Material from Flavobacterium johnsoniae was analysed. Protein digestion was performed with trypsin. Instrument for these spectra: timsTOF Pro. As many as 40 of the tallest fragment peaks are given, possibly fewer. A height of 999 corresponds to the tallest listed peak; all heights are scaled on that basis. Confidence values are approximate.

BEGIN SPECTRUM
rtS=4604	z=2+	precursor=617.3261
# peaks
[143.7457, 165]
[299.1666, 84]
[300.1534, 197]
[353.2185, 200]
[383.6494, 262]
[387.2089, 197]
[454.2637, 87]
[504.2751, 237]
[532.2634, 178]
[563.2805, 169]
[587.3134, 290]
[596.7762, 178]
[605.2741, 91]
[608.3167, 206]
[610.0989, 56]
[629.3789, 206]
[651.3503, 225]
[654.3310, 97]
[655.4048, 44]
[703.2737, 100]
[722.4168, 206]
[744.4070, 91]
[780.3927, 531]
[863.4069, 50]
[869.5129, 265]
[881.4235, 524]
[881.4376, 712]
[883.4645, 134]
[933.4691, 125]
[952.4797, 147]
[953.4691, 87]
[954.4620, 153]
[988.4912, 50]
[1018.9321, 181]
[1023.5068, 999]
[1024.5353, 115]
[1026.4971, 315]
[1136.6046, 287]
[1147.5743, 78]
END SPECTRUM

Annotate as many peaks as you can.
504.2751 (y(4)) | 651.3503 (y(5)) | 780.3927 (y(6)) | 881.4376 (y(7)) | 952.4797 (y(8)) | 1023.5068 (y(9)) | 1136.6046 (y(10)) | 353.2185 (b(4)) | 454.2637 (b(5)) | 608.3167 (precursor-H2O 2+)

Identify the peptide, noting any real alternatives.
PIAATEFTLDR (confidence 0.99)

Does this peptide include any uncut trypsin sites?
Zero.